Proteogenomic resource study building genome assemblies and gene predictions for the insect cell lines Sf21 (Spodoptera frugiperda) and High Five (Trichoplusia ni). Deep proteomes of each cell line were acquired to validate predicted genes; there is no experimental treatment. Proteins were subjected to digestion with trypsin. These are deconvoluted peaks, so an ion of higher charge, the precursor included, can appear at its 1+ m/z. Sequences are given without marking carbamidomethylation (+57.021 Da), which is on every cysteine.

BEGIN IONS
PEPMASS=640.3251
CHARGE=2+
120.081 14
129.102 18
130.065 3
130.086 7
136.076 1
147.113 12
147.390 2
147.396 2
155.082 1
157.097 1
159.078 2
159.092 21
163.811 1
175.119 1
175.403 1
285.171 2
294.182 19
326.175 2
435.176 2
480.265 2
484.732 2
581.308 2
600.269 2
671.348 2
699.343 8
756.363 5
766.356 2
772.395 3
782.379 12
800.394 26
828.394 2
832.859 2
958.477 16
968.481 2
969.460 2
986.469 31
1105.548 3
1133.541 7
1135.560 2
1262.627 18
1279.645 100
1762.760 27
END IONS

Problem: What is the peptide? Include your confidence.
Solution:
1) QRDEAVTWFK (prob. 99%)

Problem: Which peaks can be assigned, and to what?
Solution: Imm-F 120.081; y1-H2O 129.102; y1-NH3 130.086; y1 147.113; Imm-W 159.092; y2 294.182; y3 480.265; b8-H2O^2+ 484.732; y4 581.308; b5 600.269; a6 671.348; b6 699.343; a7 772.395; b7-H2O 782.379; b7 800.394; a8 958.477; b8 986.469; a9 1105.548; b9 1133.541; parent 1279.645